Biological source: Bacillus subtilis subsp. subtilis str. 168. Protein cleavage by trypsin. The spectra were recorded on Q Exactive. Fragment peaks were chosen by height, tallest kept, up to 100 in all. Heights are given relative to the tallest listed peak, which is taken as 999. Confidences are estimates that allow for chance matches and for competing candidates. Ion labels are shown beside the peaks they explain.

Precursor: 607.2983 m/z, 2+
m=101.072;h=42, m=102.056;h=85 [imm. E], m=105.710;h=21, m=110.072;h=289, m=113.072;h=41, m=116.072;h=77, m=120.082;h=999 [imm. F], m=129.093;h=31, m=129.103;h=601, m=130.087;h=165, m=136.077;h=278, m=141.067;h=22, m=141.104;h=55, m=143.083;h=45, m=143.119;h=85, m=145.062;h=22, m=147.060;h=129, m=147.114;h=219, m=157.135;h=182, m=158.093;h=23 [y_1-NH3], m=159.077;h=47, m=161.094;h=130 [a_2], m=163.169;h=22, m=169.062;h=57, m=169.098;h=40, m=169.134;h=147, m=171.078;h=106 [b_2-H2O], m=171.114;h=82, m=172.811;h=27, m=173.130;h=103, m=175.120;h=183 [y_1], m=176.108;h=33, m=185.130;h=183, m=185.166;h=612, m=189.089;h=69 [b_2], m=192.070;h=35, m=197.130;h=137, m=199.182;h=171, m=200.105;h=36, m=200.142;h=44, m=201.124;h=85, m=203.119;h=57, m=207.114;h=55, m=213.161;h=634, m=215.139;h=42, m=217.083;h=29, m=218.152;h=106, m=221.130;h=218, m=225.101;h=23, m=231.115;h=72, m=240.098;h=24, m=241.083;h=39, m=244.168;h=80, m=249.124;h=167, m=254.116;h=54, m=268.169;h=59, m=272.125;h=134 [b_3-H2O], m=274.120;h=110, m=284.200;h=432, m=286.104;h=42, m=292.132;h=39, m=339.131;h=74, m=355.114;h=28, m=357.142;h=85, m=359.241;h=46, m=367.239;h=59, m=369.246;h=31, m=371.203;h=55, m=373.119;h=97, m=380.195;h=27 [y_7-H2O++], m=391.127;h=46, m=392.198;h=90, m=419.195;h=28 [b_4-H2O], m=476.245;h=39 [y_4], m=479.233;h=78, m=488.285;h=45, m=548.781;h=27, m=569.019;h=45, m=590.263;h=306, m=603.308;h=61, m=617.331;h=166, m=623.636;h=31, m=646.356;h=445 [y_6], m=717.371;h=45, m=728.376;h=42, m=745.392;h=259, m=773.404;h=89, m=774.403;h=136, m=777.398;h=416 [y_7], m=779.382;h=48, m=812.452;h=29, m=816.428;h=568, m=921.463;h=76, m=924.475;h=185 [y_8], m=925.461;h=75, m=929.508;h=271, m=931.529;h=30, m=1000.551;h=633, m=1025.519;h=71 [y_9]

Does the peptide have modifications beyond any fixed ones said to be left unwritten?
Modifications to report: none.

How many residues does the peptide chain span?
Peptide length = 11 residues.

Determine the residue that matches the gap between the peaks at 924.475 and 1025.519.
For a gap of 101.044, the match is threonine (T), with residue mass 101.048.

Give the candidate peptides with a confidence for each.
TSTFMGLETAR
Match probability: 0.99
Also possible: none found